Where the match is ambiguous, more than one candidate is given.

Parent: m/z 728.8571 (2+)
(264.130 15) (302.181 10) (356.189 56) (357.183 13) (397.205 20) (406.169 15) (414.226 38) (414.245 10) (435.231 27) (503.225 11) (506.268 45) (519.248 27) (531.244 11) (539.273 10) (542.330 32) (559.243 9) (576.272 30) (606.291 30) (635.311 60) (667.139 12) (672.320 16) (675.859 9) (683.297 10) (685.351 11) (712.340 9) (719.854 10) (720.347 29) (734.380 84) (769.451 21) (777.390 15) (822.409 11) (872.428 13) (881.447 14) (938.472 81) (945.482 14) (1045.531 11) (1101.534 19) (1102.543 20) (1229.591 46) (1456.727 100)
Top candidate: INQYGFVEAPYR (99%)
Mods: none
Formula: C68H97N17O19
Calculated monoisotopic mass: 1455.7147 Da
Matched intensity: 63%
Cleavages seen: 9 of 11
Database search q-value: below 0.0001
Order not shown by the fragments: P10-R12
Ion assignments:
- 356.19: b3
- 397.21: internal VEAP
- 406.17: internal NQY
- 435.23: y3
- 506.27: y4
- 519.25: b4
- 559.24: b5-NH3
- 576.27: b5
- 606.29: y10-H2O 2+
- 635.31: y5
- 672.32: y11 2+
- 719.85: prec-H2O 2+
- 720.35: prec-NH3 2+
- 734.38: y6
- 822.41: b7
- 881.45: y7
- 938.47: y8
- 1101.53: y9
- 1102.54: y9 iso1
- 1229.59: y10

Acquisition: Digest: trypsin.